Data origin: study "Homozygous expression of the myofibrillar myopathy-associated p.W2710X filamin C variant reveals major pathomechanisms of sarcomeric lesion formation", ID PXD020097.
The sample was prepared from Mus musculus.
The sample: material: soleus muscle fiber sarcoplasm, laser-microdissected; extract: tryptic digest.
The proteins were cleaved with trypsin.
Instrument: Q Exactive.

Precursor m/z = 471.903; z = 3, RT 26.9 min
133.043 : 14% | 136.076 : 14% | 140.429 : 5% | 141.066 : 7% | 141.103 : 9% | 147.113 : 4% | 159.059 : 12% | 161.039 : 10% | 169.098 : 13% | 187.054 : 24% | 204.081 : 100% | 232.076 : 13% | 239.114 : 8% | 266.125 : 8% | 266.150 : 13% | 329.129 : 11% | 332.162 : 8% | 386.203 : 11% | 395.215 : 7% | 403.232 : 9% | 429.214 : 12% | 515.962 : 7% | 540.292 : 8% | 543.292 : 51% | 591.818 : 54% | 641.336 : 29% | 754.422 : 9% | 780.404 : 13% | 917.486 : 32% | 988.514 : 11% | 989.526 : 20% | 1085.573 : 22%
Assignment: C[+57.0215]APPAYLTHQQK
Assignment confidence: secure
Mods: carbamidomethylation on C1
Calculated mass: 1412.6871 Da
Protein match: NADH dehydrogenase [ubiquinone] 1 beta subcomplex subunit 9 (Ndufb9, Q9CQJ8)
Location: 4-15
Observed mass: 1412.687 Da
Peptide ends: one end was not made by the enzyme
Order taken from the database: C1-A2
Fragment annotation: 204.081: a2, 591.818: y10 2+, 543.292: y9 2+, 917.486: y7, 641.336: y5, 1085.573: y9, 136.076: imm(Y), 133.043: a1, 169.098: int. AP, 266.150: int. APP, 232.076: b2, 429.214: int. PPAY, 988.514: y8, 329.129: b3, 386.203: y3-NH3, 754.422: y6, 141.103: int. AP-CO, 403.232: y3, 239.114: int. TH, 540.292: y4, 266.125: int. HQ, 332.162: int. PAY, 147.113: y1